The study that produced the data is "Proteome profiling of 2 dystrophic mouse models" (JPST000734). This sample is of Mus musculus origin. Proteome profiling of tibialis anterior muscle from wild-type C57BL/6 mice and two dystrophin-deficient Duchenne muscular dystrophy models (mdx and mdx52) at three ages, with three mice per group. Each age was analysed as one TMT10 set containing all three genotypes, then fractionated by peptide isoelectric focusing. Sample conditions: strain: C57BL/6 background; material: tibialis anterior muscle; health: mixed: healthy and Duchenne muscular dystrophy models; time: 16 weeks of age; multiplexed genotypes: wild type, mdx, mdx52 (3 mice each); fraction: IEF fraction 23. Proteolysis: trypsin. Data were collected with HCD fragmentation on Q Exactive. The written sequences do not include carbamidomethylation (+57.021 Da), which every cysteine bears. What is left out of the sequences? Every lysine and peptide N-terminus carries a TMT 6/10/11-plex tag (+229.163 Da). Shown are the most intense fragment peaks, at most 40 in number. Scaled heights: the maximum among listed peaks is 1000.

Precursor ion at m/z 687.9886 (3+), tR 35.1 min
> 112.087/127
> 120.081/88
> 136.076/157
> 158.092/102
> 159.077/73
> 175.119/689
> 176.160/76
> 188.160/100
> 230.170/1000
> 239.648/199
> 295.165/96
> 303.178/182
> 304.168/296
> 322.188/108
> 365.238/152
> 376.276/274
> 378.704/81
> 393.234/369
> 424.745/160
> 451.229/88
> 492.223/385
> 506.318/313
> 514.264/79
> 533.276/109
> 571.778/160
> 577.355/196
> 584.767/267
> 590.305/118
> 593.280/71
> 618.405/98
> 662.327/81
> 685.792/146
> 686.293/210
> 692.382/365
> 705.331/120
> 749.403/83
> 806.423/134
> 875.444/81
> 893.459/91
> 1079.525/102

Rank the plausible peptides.
YLADGGSADTCDEFRR, 0.99

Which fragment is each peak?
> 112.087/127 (imm. R-NH3)
> 120.081/88 (imm. F)
> 136.076/157 (imm. Y)
> 158.092/102 (y1-NH3)
> 159.077/73 (int SA)
> 175.119/689 (y1)
> 176.160/76 (none)
> 188.160/100 (none)
> 230.170/1000 (intact tag)
> 239.648/199 (y3(2+))
> 295.165/96 (y4-H2O(2+))
> 303.178/182 (none)
> 304.168/296 (y4(2+))
> 322.188/108 (none)
> 365.238/152 (a1)
> 376.276/274 (none)
> 378.704/81 (none)
> 393.234/369 (b1)
> 424.745/160 (none)
> 451.229/88 (none)
> 492.223/385 (y7(2+))
> 506.318/313 (b2)
> 514.264/79 (none)
> 533.276/109 (none)
> 571.778/160 (none)
> 577.355/196 (b3)
> 584.767/267 (none)
> 590.305/118 (y4-NH3)
> 593.280/71 (none)
> 618.405/98 (none)
> 662.327/81 (none)
> 685.792/146 (y12(2+))
> 686.293/210 (y12(2+) iso1)
> 692.382/365 (b4)
> 705.331/120 (y5-NH3)
> 749.403/83 (b5)
> 806.423/134 (b6)
> 875.444/81 (b7-H2O)
> 893.459/91 (b7)
> 1079.525/102 (b9)

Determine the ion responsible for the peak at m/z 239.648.
m/z 239.648 is assigned as y3(2+), that is, the last 3 residues (FRR), charge 2+.